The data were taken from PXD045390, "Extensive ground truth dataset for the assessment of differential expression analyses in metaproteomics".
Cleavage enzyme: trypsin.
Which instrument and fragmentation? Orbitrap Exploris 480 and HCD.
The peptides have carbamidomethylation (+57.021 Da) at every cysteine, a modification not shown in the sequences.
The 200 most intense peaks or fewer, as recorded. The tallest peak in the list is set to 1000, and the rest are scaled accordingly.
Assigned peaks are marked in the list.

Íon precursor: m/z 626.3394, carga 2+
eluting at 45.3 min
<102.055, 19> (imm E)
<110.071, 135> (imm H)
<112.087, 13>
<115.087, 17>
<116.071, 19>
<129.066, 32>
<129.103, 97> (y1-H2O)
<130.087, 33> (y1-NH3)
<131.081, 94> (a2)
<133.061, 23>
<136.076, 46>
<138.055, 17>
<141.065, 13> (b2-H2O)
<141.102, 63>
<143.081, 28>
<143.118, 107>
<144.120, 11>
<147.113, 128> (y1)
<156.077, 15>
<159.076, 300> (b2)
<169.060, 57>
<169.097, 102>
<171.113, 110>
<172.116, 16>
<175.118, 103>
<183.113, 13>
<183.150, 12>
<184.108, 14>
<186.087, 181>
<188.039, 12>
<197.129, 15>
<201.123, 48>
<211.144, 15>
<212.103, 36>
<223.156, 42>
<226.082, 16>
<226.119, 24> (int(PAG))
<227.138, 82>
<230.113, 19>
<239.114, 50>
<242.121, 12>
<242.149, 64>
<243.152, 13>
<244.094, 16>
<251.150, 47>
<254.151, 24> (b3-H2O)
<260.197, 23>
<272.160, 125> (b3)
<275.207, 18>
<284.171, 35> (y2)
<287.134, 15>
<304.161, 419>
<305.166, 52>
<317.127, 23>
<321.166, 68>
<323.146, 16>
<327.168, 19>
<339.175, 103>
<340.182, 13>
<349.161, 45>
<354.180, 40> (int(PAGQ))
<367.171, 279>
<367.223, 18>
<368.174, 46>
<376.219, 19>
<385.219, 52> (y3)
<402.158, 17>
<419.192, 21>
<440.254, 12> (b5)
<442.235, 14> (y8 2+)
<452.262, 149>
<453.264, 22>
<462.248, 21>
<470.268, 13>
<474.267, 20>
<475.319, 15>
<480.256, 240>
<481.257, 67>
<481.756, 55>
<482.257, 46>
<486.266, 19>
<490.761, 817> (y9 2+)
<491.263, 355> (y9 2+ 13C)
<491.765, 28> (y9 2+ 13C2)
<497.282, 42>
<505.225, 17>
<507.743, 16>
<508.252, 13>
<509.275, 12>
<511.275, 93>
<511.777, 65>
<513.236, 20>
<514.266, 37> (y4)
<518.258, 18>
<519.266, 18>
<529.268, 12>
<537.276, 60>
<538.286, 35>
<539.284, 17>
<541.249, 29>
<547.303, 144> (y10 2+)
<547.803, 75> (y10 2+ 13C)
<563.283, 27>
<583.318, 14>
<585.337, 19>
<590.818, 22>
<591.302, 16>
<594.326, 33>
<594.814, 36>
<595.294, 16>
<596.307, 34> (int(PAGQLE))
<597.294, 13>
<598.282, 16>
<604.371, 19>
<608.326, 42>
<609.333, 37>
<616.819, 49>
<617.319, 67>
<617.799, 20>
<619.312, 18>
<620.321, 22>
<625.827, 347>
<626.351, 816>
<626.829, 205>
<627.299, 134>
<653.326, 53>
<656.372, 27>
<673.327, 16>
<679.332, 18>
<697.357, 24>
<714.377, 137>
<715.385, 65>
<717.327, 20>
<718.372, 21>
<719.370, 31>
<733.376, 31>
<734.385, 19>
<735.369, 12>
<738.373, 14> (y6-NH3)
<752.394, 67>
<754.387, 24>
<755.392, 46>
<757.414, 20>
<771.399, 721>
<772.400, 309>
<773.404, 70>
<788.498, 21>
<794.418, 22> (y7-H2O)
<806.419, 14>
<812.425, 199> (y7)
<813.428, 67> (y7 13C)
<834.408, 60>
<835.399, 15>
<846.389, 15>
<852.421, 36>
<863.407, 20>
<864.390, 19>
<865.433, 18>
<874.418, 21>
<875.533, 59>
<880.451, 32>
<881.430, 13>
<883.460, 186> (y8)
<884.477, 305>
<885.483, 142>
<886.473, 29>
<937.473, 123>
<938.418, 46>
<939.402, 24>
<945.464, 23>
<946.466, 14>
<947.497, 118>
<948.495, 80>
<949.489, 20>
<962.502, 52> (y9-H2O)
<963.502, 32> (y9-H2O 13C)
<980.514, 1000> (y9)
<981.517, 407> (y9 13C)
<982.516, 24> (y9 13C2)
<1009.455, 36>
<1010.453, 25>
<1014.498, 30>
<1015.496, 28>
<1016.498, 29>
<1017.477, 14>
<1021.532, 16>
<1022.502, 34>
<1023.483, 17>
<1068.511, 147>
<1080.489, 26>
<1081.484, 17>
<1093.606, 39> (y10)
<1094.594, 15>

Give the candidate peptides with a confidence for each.
  SALPAGQLETHK | confident
Apparently also in the isolation window: AGTHIGPVVDER (2+, m/z 625.83): b2 129.07, y1 175.12, b3 230.11, y2 304.16, b4 367.17, b5 480.26, y4 518.26, b6 537.28, y6 714.38, y7 771.40, y8 884.48, b10 947.50